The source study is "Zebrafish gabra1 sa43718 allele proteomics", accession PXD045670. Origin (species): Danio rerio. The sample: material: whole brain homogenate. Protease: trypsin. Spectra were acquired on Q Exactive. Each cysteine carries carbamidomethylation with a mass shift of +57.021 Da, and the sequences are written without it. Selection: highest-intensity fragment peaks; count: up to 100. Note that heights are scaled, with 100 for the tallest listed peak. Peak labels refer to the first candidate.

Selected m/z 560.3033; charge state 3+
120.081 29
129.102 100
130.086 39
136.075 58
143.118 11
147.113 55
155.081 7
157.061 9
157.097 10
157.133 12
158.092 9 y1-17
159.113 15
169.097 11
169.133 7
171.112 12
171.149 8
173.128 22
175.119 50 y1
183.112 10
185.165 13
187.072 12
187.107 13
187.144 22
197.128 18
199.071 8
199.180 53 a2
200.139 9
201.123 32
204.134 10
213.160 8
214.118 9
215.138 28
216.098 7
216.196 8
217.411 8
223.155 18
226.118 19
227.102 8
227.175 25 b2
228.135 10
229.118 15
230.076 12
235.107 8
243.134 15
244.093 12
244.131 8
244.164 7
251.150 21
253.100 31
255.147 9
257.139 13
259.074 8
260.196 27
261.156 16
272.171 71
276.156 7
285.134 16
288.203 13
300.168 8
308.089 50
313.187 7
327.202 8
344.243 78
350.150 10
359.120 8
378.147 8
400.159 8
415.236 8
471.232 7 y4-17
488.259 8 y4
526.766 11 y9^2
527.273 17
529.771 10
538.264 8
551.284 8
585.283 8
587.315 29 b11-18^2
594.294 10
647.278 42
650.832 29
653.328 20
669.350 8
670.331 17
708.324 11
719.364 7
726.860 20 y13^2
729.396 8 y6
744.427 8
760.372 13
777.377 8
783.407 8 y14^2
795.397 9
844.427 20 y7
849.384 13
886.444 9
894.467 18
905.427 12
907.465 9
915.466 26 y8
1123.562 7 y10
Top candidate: ILLSEAHADLQANQR
ID confidence: 99%
Other contenders: none
Formula: C71H119N23O24
Mass error: +4.9 ppm
Explained intensity: 16%
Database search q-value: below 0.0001
From protein: Gem (nuclear organelle)-associated protein 5 (gemin5, E9QH84)
Protein positions: 1312-1326
Residues the ladder does not order: L3-E5, L10-Q11, A12-Q14